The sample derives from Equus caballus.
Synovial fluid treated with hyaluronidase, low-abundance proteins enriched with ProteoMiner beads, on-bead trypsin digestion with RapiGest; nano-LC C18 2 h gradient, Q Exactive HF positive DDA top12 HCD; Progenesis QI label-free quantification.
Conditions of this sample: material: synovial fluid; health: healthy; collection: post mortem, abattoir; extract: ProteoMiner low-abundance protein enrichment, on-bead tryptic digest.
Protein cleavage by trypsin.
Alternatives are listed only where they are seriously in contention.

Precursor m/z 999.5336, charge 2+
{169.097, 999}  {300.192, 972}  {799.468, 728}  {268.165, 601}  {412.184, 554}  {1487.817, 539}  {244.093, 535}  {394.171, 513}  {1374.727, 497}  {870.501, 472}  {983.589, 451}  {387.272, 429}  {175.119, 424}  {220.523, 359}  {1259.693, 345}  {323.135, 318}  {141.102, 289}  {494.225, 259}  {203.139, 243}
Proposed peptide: ENPAVIDFELAPISDLVR
P(correct): 0.99
Mods: none | Formula: C90H144N22O29 | Theoretical neutral mass: 1997.0470 Da | Error: +2.8 ppm | Protein match: Complement component C6 (C6, A0A5F5PZ48) | Protein positions: 498-515 | Organism: Equus caballus | Neutral mass: 1997.053 Da | Order taken from the database: E1-N2, P3-A4, F8-E9, P12-D15, L16-V17
Peak identities:
169.097 internal PA
799.468 y7
268.165 internal PAV
412.184 b4
1487.817 y13
244.093 b2
394.171 b4-H2O
1374.727 y12
870.501 y8
983.589 y9
387.272 y3
175.119 y1
1259.693 y11
323.135 b3-H2O
141.102 internal PA-CO
494.225 b5-NH3